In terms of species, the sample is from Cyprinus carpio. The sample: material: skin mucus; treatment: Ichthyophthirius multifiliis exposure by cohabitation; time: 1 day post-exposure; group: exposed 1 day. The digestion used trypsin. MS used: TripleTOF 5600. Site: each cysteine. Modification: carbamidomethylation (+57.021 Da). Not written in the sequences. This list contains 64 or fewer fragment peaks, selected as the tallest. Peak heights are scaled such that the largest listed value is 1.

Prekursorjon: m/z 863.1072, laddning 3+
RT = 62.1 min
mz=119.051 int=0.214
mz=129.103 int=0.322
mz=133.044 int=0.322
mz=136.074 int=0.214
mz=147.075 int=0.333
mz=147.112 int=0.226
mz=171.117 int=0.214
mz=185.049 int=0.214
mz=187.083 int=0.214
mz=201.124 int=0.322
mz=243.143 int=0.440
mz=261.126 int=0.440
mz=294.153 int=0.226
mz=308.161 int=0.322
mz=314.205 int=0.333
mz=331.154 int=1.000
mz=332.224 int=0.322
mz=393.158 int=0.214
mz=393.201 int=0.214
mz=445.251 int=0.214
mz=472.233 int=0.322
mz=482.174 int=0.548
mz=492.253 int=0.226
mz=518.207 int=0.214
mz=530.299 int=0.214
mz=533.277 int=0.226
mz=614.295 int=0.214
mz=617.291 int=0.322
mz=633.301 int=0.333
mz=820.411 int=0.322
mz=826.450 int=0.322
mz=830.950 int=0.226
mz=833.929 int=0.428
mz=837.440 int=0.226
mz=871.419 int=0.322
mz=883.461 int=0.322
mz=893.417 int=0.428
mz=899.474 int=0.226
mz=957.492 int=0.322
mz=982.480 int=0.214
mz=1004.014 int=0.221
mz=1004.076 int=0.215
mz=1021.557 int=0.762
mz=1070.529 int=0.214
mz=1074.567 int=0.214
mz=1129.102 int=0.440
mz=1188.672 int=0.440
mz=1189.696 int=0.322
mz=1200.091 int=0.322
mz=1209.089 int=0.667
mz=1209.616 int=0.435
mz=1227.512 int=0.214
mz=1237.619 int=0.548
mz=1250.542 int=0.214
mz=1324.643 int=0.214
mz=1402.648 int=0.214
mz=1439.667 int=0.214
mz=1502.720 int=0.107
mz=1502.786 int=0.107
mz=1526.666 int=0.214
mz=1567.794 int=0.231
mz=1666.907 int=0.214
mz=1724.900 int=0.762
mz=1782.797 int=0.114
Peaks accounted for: y1 147.112 | y3 332.224 | y9 1021.557 | y11 1237.619 | y13 1439.667 | y14 1567.794 | y15²⁺ 833.929 | y16²⁺ 883.461 | y19²⁺ 1004.014 | y21²⁺ 1129.102 | y22²⁺ 1209.089 | y22-H2O²⁺ 1200.091 | b17-H2O 1782.797 | Y immonium 136.074
Candidates:
  AVCSYAVAVVKSDTDFSINDLKGK (very likely)
Chemical formula: C113H183N29O38S; Calculated mass: 2586.3000 Da; Backbone bonds with an ion: 11 of 23; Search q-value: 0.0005; Observed mass: 2586.300 Da; Order not fixed by the main ion series: A1-V2, S4-Y5, A6-A8, S12-D13, T14-D15, F16-L21, K22-G23